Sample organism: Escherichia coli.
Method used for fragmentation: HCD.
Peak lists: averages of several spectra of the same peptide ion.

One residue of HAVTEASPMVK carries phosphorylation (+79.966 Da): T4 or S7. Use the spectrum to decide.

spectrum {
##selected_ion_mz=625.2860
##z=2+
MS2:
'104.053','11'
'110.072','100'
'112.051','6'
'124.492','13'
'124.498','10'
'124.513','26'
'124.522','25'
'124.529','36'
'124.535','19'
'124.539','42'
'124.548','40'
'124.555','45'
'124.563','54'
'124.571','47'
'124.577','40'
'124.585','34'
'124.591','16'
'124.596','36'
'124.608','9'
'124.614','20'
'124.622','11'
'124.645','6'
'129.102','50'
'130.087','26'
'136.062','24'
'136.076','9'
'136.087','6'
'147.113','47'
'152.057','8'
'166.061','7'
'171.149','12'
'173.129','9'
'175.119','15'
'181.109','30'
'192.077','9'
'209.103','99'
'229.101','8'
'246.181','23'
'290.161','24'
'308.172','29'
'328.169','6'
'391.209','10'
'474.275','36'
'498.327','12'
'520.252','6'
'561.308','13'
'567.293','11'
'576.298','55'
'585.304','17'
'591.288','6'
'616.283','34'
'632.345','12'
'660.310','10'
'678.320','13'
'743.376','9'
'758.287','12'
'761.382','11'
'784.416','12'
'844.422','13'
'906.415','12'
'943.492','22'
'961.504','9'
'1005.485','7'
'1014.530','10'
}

Position of the modification: T4. Written out: HAVT[+79.9663]EASPMVK. y5 at 561.308, y6 at 632.345 and y7 at 761.382 will fit T4 but will not fit S7.

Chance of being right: 99%
Marked peaks:
110.072: Imm-H
209.103: b2
576.298: precursor-H3PO4++
129.102: y1-H2O
147.113: y1
474.275: y4
616.283: precursor-H2O++
181.109: a2
308.172: b3
130.087: y1-NH3
290.161: b3-H2O
246.181: y2
943.492: y9-H3PO4
561.308: y5
844.422: y8-H3PO4
678.320: b7-H3PO4
758.287: b7-H2O
632.345: y6
906.415: b9-H3PO4
104.053: Imm-M
761.382: y7
1014.530: y10-H3PO4
391.209: b4-H3PO4
743.376: y7-H2O
229.101: internal-PM
1005.485: b10-H3PO4
328.169: internal-PMV
591.288: b6-H3PO4
520.252: b5-H3PO4